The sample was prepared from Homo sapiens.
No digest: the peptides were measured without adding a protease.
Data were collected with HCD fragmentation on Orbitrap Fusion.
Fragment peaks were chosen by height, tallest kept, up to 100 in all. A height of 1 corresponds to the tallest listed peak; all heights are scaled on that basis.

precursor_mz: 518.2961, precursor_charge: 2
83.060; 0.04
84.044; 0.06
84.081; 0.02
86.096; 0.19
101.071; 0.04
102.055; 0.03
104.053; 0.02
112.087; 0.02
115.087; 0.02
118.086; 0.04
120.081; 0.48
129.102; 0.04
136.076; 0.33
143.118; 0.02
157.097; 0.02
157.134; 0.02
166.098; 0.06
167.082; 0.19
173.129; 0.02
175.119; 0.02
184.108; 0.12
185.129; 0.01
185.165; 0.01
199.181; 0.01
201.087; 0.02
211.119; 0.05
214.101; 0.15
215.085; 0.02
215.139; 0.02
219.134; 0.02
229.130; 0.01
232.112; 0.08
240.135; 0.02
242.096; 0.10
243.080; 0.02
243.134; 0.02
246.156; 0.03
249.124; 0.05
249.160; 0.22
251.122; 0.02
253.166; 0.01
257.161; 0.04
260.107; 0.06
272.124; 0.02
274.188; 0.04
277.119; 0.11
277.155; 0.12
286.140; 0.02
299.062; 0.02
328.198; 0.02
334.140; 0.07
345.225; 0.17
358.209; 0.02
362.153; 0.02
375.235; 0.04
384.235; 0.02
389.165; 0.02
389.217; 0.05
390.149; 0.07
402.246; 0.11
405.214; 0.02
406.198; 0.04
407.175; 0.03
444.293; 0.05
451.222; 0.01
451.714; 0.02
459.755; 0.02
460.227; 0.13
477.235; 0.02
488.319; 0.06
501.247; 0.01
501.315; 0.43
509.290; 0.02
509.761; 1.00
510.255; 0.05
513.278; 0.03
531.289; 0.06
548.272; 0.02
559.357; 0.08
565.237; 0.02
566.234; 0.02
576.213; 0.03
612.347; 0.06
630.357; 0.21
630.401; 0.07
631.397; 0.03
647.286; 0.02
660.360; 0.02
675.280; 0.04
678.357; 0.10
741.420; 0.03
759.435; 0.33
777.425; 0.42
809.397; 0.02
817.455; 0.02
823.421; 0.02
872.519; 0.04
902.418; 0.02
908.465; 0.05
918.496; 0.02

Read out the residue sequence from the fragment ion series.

Charge 2+ and m/z 518.2961 put the neutral mass of the precursor at 1034.578 Da.

From a start of water plus a proton (19.018), the y ions read from the C-terminal end:
y1 118.086: +99.068 = V
y2 219.134: +101.048 = T
y3 375.235: +156.101 = R
y4 488.319: +113.084 = L/I
y5 559.357: +71.038 = A
y7 759.435: +200.078 = a gap that could be A + E, or C + P
y8 872.519: +113.084 = L/I
From the last y ion up to MH+: 163.07 = Y

With a proton (1.007) as the starting point, the b ladder from the N-terminus reads:
b2 277.155: +276.148 = a gap that could be L/I + Y
b3 406.198: +129.043 = E
b4 477.235: +71.037 = A
b5 548.272: +71.037 = A
b7 817.455: +269.183 = a gap that could be L/I + R
Last b -> MH+ - H2O (whole peptide): 200.12 = a gap that could be L/I + S, or T + V

The matching peptide is YLEAAIRTV; 1034.576 Da is its calculated mass. The steps do not tell L from I, so the letters chosen there are not shown by the ladders.

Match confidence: 99%
Fragment annotation:
118.086: y(1)
219.134: y(2)
375.235: y(3)
488.319: y(4)
559.357: y(5)
759.435: y(7)
872.519: y(8)
277.155: b(2)
406.198: b(3)
477.235: b(4)
548.272: b(5)
817.455: b(7)
459.755: b(8)^2+
358.209: y(3)-NH3
741.420: y(7)-H2O
249.160: a(2)
509.290: precursor-H2O^2+
272.124: int. EAA
84.044: imm E-H2O
86.096: imm L/I
102.055: imm E
112.087: imm R-NH3
136.076: imm Y